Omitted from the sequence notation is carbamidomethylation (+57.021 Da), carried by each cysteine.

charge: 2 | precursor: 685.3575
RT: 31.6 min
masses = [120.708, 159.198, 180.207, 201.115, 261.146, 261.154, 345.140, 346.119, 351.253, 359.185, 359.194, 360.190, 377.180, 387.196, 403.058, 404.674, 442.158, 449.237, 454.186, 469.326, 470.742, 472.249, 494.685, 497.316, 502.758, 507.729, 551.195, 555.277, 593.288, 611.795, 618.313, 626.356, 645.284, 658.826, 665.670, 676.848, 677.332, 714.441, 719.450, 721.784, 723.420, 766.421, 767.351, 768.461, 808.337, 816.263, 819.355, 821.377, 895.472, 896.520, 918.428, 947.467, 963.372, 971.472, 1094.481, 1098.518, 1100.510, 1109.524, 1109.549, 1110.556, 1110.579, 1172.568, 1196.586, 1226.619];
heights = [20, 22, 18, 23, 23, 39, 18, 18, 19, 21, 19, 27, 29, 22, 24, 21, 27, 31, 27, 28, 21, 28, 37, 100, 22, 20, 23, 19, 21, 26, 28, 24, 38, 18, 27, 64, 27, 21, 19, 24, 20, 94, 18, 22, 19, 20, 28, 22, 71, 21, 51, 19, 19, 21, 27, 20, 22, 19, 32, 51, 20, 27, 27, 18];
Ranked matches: no peptide assigned
Precursor neutral mass: 1368.700 Da

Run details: The sample originates from Homo sapiens. The study asks which C-terminal tail residues of glucagon-family class B1 GPCRs (GCGR, GIPR, GLP-1R) become phosphorylated after agonist stimulation. In this bottom-up dataset, HEK293-derived cells transiently expressing FLAG-tagged GCGR or GIPR were stimulated for 10 min with 1 µM native peptide agonist or DMSO vehicle. In a further GCGR experiment, cells were treated with a biotinylated agonist or antagonist and the receptor was enriched on streptavidin. Receptors were immunoprecipitated or enriched and digested with trypsin for phosphopeptide quantification. Experimental condition: strain: FreeStyle 293-F; material: cells; treatment: biotinylated GCGR agonist; dose: 1 µM; time: 10 min. Proteins were proteolysed with trypsin.